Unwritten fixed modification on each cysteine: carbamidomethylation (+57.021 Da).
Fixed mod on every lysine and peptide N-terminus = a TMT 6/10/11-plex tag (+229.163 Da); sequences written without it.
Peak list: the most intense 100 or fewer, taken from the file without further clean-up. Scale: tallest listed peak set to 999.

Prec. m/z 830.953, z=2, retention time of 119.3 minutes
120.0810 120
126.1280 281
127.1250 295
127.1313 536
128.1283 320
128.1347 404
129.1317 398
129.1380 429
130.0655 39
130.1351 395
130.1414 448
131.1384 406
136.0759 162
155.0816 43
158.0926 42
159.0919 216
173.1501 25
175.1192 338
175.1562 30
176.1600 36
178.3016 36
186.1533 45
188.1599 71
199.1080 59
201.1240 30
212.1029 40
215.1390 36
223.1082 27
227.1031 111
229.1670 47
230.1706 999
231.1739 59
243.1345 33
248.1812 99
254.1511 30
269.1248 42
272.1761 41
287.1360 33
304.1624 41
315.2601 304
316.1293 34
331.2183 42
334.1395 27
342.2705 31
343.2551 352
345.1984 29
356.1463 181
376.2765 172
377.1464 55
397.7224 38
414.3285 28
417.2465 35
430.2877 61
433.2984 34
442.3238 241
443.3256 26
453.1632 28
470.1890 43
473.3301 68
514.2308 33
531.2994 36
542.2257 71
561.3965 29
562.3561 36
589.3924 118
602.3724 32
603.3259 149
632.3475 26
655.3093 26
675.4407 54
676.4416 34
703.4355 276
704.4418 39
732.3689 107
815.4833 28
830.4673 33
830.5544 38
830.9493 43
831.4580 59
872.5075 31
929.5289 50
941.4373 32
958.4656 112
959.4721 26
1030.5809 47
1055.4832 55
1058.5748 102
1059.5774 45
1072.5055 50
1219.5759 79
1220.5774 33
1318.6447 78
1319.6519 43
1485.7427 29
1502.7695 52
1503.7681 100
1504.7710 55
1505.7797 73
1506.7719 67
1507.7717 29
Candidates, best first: {"IVFNPEEWIER": "99%"}
Monoisotopic mass: 1659.8823 Da | Intensity explained: 81% | Bonds covered: 9 of 10 | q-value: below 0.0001 | Protein: Protein O-mannosyl-transferase TMEM260 (Tmem260, Q8BMD6)
Peak identities:
230.1706  cleaved tag
127.1313  tag reporter
130.1414  tag reporter
129.1380  tag reporter
131.1384  tag reporter
128.1347  tag reporter
129.1317  tag reporter
130.1351  tag reporter
343.2551  b1
175.1192  y1
128.1283  tag reporter
315.2601  a1
127.1250  tag reporter
126.1280  tag reporter
703.4355  b4
442.3238  b2
159.0919  imm W
356.1463  internal PEE
603.3259  y4
120.0810  imm F
589.3924  b3
958.4656  y7
227.1031  internal PE
732.3689  y5
1058.5748  b7
1219.5759  y9
1318.6447  y10
542.2257  internal PEEW
831.4580  parent^2 13C
199.1080  internal PE-CO
231.1739  cleaved tag 13C
1055.4832  y8-NH3
675.4407  a4
929.5289  b6
1072.5055  y8
1030.5809  a7
1059.5774  b7 13C
470.1890  internal NPEE
1319.6519  y10 13C
830.9493  parent^2
158.0926  y1-NH3
304.1624  y2
212.1029  internal NP
704.4418  b4 13C
215.1390  internal IE-CO
417.2465  y3
676.4416  a4 13C
316.1293  internal EW
1220.5774  y9 13C
243.1345  internal IE
287.1360  y2-NH3
941.4373  y7-NH3
561.3965  a3
414.3285  a2
443.3256  b2 13C
655.3093  internal PEEWI
959.4721  y7 13C

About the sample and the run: In terms of species, the sample is from Mus musculus. Conditions of this sample: material: spinal cord, Triton X-100 insoluble fraction; extract: 0.5% Triton X-100 insoluble fraction. Digestion: trypsin. Instrument of acquisition: Orbitrap Fusion Lumos.